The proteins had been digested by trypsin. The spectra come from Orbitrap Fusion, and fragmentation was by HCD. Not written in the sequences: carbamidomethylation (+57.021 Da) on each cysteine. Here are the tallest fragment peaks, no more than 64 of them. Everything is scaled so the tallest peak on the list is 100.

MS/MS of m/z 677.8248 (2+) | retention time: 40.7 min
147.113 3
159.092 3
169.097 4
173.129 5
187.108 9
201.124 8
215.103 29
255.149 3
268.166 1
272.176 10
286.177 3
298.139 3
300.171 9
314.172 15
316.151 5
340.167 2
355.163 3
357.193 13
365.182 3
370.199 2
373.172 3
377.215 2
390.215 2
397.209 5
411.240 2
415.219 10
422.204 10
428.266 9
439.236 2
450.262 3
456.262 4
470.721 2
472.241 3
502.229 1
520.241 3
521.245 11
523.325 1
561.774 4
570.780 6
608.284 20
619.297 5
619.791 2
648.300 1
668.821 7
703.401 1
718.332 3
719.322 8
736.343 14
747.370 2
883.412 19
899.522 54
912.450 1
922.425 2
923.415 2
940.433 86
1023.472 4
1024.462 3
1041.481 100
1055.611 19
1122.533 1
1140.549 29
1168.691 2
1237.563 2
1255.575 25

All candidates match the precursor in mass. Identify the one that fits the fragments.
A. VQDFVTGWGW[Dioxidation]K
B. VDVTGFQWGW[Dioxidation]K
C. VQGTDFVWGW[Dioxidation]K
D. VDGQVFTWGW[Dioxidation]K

Select B (VDVTGFQWGW[Dioxidation]K). Per candidate, the matched b and y ions number 6 for A, 18 for B, 7 for C and 10 for D.

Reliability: 90%
What each peak is: 147.113 (y1), 365.182 (y2), 422.204 (y3), 608.284 (y4), 736.343 (y5), 883.412 (y6), 940.433 (y7), 470.721 (y7(2+)), 1041.481 (y8), 521.245 (y8(2+)), 1140.549 (y9), 570.780 (y9(2+)), 1255.575 (y10), 215.103 (b2), 314.172 (b3), 415.219 (b4), 472.241 (b5), 747.370 (b7), 719.322 (y5-NH3), 923.415 (y7-NH3), 1023.472 (y8-H2O), 1024.462 (y8-NH3), 1122.533 (y9-H2O), 561.774 (y9-H2O(2+)), 1237.563 (y10-H2O), 397.209 (b4-H2O), 187.108 (a2), 286.177 (a3), 668.821 (parent-H2O(2+)), 173.129 (internal VT-CO), 201.124 (internal VT), 298.139 (internal DVT-H2O), 316.151 (internal DVT), 373.172 (internal DVTG), 159.092 (immonium W)